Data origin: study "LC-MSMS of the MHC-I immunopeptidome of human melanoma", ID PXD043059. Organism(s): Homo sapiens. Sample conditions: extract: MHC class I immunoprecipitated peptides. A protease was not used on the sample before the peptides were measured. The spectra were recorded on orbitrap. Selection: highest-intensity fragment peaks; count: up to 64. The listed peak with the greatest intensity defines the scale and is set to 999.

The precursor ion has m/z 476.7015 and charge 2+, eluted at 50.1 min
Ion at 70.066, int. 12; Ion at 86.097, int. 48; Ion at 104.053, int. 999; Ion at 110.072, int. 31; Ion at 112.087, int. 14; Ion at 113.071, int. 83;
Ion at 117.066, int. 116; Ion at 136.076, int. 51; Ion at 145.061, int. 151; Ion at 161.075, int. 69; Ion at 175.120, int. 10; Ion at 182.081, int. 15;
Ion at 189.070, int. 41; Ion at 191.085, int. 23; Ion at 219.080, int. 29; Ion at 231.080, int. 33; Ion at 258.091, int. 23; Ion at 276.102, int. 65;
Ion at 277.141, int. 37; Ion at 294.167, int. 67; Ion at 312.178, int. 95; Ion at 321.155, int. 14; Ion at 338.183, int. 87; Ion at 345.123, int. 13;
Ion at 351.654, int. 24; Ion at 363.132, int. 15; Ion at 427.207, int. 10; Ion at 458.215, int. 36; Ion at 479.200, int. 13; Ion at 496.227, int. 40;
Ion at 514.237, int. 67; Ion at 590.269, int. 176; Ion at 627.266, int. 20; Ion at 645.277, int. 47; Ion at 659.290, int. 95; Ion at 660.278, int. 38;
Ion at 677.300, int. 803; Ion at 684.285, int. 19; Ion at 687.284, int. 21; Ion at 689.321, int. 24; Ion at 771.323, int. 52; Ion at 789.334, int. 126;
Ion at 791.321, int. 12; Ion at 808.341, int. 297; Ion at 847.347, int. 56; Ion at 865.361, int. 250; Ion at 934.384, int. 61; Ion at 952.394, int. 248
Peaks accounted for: 182.081 is y1; 338.183 is y2; 590.269 is y4; 677.300 is y5; 808.341 is y6; 865.361 is y7; 145.061 is b2; 276.102 is b3; 363.132 is b4; 771.323 is b7; 321.155 is y2-17; 458.215 is y3-17; 659.290 is y5-18; 660.278 is y5-17; 791.321 is y6-17; 847.347 is y7-18; 258.091 is b3-18; 345.123 is b4-18; 117.066 is a2; 952.394 is prec; 161.075 is internal GM-28; 189.070 is internal GM; 191.085 is internal MS-28; 219.080 is internal MS; 294.167 is internal HR; 496.227 is internal SDHR; 104.053 is M immonium; 110.072 is H immonium; 112.087 is R-17 immonium; 136.076 is Y immonium
Top hit: SGMSDHRY (confidence 0.99)
Mods: none; Molecular formula: C38H57N13O14S; Precursor mass error: +1.7 ppm; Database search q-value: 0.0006